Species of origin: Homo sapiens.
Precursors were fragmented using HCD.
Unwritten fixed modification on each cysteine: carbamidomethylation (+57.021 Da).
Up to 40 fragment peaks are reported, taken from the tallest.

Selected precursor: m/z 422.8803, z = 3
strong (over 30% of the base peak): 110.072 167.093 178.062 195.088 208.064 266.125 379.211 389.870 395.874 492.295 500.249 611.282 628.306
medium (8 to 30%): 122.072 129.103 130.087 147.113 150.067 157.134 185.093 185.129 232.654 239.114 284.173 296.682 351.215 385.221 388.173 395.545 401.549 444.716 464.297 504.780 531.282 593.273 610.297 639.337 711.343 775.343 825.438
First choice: GHALLM[Oxidation]QDTHK
Certainty: 0.99
Other contenders: none found
Modified residues: oxidation on M6 | Molecular formula: C53H87N17O17S | Mass error: +0.3 ppm | Matched intensity: 77% | Bonds covered: 9 of 10 | Organism: Homo sapiens | Precursor neutral mass: 1265.619 Da
Fragment annotation: 147.113 (y1 +K) | 284.173 (y2 +H) | 385.221 (y3 +T) | 500.249 (y4 +D) | 628.306 (y5 +Q) | 775.343 (y6 +M[Oxidation]) | 388.173 (y6++) | 444.716 (y7++ +L) | 195.088 (b2 +GH) | 266.125 (b3 +A) | 379.211 (b4 +L) | 492.295 (b5 +L) | 639.337 (b6 +M[Oxidation]) | 129.103 (y1-H2O) | 130.087 (y1-NH3) | 610.297 (y5-H2O) | 611.282 (y5-NH3) | 711.343 (y6-CH4SO) | 167.093 (a2) | 351.215 (a4) | 464.297 (a5) | 401.549 (precursor-CH4SO+++) | 157.134 (internal AL-CO) | 185.129 (internal AL) | 239.114 (internal TH) | 110.072 (immonium H)